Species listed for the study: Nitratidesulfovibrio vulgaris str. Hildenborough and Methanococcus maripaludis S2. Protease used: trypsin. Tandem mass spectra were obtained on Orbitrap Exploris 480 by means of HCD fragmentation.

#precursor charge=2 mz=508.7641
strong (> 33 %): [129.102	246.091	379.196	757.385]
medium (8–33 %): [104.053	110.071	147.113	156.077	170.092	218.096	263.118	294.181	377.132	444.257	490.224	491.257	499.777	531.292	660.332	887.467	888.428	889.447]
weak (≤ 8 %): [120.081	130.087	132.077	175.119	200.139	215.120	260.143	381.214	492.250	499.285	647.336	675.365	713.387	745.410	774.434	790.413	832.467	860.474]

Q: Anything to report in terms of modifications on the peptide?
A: No, none.

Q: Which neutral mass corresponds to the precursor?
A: From (m/z − 1.00728) × 2 we get 1015.514 Da.

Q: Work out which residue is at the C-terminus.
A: It is arginine (R).

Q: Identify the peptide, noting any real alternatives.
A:
  KMPEEINR (very high)

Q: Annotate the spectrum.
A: 175.119 (y1 +R); 531.292 (y4 +EIN); 660.332 (y5 +E); 757.385 (y6 +P); 379.196 (y6 2+); 888.428 (y7 +M); 260.143 (b2 +KM); 104.053 (imm(M))

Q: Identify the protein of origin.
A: UDP-N-acetylglucosamine 2-epimerase homolog (MMP0357, Q6M0B4, Methanococcus maripaludis), residues 125 to 132.

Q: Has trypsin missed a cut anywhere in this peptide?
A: 1 missed: after K1.

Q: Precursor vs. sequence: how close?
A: By calculation the m/z is 508.7633, which means an error of +1.6 ppm.